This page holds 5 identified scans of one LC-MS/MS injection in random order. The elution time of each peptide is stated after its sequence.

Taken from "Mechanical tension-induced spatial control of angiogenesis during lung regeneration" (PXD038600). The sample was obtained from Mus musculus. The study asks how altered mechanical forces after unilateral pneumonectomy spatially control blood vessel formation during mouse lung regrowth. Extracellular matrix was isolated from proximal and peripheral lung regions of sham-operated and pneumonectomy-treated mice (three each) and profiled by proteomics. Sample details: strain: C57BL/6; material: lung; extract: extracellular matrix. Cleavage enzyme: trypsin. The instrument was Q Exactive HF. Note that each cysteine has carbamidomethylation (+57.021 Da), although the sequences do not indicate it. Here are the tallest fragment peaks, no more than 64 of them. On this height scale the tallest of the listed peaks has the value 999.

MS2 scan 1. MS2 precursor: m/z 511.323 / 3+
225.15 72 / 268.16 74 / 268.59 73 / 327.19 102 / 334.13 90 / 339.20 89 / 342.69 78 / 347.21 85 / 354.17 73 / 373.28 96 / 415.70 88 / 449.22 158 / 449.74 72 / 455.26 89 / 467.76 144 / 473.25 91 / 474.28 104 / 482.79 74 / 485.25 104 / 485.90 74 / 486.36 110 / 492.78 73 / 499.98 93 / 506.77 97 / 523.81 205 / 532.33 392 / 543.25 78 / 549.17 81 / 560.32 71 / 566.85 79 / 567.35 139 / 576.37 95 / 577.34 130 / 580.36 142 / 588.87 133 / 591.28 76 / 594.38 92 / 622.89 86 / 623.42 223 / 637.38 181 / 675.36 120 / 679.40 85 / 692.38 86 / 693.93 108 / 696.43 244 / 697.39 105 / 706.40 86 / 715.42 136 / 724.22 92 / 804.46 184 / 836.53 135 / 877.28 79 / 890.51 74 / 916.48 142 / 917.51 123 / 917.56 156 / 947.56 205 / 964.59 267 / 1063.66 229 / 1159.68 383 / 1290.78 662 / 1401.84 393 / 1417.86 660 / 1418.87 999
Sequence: IKNIVQNVHILLK, 99%
Fragment matches: 225.15: b2-17, 339.20: b3-17, 373.28: y3, 455.26: int. NIVQ, 474.28: y8-17^2, 482.79: y8^2, 486.36: y4, 523.81: b9^2, 532.33: y9^2, 580.36: y10-17^2, 588.87: y10^2, 623.42: y5, 637.38: y11-17^2, 679.40: b6-17, 696.43: b6, 836.53: y7, 947.56: y8-17, 964.59: y8, 1063.66: y9, 1159.68: b10, 1290.78: y11, 1401.84: y12-17, 1418.87: y12
tR = 36.2 min

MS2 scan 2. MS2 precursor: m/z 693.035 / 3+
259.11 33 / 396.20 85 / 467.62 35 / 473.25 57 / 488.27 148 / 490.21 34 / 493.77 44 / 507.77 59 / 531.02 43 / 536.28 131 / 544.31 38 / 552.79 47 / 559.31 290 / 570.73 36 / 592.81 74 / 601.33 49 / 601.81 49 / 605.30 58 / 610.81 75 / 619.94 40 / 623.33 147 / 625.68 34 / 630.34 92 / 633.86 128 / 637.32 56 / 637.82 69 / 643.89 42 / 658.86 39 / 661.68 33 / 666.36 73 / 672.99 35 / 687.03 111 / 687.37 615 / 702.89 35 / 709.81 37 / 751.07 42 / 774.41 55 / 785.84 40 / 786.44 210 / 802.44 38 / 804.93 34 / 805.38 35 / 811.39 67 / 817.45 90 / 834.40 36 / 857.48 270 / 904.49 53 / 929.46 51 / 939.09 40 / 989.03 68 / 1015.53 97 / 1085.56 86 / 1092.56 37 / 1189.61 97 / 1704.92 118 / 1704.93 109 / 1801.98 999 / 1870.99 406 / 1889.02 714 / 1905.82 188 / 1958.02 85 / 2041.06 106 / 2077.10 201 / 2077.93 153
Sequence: TSSPTSLHPALQAVQAAIER, 99%
Fragment matches: 488.27: y4, 536.28: int. PTSLH, 559.31: y5, 601.33: y17^3, 601.81: b12-18^2, 610.81: b12^2, 630.34: y18^3, 633.86: y12^2, 637.32: b13-18^2, 637.82: b13-17^2, 687.03: p-18^3, 687.37: y6, 786.44: y7, 802.44: y15^2, 811.39: b8, 857.48: y8, 1092.56: b11, 1704.93: y16, 1801.98: y17, 1870.99: y18-18, 1889.02: y18, 1958.02: y19-18
tR = 43.2 min

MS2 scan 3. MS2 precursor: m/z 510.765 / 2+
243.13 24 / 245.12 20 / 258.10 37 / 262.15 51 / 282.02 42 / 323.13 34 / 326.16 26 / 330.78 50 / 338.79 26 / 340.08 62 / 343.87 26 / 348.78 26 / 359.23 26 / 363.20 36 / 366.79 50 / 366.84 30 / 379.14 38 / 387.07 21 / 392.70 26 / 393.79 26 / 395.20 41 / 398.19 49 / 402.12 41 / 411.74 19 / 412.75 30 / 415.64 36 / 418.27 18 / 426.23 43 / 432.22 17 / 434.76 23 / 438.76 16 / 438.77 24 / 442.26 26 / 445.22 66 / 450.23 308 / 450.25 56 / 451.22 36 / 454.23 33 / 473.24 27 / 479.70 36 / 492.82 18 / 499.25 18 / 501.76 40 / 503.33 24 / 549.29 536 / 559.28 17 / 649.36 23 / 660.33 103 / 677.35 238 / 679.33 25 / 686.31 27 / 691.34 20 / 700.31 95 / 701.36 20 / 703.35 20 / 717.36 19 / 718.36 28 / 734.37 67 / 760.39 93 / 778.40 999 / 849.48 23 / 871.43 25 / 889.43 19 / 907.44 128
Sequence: LETQVSTSR, 99%
Fragment matches: 243.13: b2, 245.12: y2-17, 262.15: y2, 326.16: b3-18, 363.20: y3, 432.22: y4-18, 445.22: y8-18^2, 450.23: y4, 454.23: b4-18, 501.76: p-18^2, 549.29: y5, 660.33: y6-17, 677.35: y6, 760.39: y7-18, 778.40: y7, 889.43: y8-18, 907.44: y8
tR = 3.6 min

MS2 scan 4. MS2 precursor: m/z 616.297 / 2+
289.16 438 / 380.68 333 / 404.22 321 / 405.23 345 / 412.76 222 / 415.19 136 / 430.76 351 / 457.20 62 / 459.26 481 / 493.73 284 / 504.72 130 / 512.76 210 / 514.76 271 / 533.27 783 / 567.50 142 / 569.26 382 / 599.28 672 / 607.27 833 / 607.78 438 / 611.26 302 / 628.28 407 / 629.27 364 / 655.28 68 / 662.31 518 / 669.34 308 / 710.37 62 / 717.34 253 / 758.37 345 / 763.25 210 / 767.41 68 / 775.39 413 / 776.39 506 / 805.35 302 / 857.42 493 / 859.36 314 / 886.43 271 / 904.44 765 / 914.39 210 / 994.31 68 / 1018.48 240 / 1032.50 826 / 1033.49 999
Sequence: AQQELEEQTR, 99%
Fragment matches: 404.22: y3, 457.20: b4, 533.27: y4, 607.78: p-17^2, 662.31: y5, 758.37: y6-17, 775.39: y6, 886.43: y7-18, 904.44: y7, 1032.50: y8
tR = 0.2 min

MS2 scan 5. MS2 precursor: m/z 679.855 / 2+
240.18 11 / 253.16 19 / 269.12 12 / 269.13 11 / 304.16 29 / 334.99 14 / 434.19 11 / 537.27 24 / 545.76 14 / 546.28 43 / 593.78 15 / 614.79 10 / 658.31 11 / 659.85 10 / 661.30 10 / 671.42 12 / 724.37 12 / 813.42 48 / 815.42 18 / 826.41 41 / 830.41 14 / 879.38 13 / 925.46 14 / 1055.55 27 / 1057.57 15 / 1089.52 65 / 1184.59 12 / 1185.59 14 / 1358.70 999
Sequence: LRPLMSDLEER, 99%
Fragment matches: 253.16: b2-17, 304.16: y2, 546.28: y4, 614.79: y10-17^2, 813.42: b7, 879.38: y7, 1055.55: b9, 1089.52: y9, 1184.59: b10, 1185.59: b10 iso1, 1358.70: p
tR = 31.3 min